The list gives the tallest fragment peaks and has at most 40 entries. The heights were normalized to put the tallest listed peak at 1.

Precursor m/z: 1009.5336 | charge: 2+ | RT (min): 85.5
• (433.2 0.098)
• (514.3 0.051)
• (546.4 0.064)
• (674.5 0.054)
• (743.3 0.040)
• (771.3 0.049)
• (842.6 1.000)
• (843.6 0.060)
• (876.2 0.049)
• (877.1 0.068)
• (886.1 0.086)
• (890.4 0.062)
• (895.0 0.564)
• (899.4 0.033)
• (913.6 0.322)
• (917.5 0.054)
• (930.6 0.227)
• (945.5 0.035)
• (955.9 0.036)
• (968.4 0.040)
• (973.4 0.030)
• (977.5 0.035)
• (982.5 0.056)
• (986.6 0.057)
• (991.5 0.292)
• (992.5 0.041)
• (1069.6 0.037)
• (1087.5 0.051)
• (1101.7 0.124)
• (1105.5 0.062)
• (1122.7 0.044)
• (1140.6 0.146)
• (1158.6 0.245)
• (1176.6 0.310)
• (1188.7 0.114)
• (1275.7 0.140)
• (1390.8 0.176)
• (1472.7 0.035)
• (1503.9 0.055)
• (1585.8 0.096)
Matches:
1) SAAPSTLDSSSTAPAQLGK[TMT6plex]	0.99
Chemical formula: C82[13C]4H145N22[15N]O32; Theoretical neutral mass: 2017.0531 Da; Explained intensity: 79%; Protein match: Signal recognition particle receptor subunit beta (Srprb, P47758); Organism: Mus musculus; Neutral mass: 2017.053 Da
Peak assignments: 433.2 (y2), 546.4 (y3), 674.5 (y4), 842.6 (y6), 913.6 (y7), 1101.7 (y9), 1188.7 (y10), 1275.7 (y11), 1390.8 (y12), 1503.9 (y13), 895.0 (y16^2), 930.6 (y17^2), 743.3 (b8), 917.5 (b10), 1105.5 (b12), 1176.6 (b13), 1472.7 (b16), 1585.8 (b17), 886.1 (y16-H2O^2), 899.4 (b10-H2O), 986.6 (b11-H2O), 1087.5 (b12-H2O), 1158.6 (b13-H2O), 843.6 (y6 M+1)

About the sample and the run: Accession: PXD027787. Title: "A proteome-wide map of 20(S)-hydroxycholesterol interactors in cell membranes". The sample originates from Mus musculus. Sample conditions: strain: NIH3T3; material: cell lysate; extract: biotinylated 20(S)-hydroxycholesterol probe pulldown; method: TMT6plex labelling, real-time search. Proteins were cut into peptides with trypsin. Fragmentation type: CID. Fragments were measured at unit resolution, so match them within 0.5 m/z.